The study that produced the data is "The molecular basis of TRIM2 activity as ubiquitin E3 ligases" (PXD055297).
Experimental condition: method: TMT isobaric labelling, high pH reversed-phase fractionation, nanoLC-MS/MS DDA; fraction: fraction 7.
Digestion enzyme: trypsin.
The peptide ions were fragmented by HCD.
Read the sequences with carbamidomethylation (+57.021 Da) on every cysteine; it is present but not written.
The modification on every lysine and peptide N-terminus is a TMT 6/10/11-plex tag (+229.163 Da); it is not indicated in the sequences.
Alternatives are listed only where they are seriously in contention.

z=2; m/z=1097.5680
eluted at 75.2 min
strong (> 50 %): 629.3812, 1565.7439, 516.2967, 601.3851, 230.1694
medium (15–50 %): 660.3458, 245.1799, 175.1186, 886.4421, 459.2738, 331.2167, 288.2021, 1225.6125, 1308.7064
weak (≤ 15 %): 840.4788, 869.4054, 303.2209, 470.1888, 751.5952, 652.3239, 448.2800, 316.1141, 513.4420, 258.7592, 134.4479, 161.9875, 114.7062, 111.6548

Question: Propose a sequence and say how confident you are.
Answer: TQGLPNEEPLPEGWEIR 0.99

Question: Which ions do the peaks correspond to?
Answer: 175.1186 (y1+) | 230.1694 (tag ion) | 288.2021 (y2+) | 303.2209 (a1+) | 331.2167 (b1+) | 459.2738 (b2+) | 470.1888 (int(PNEE)) | 516.2967 (b3+) | 601.3851 (a4+) | 629.3812 (b4+) | 660.3458 (y5+) | 840.4788 (b6+) | 869.4054 (y7-NH3+) | 886.4421 (y7+) | 1225.6125 (y10+) | 1308.7064 (b10+) | 1565.7439 (y13+)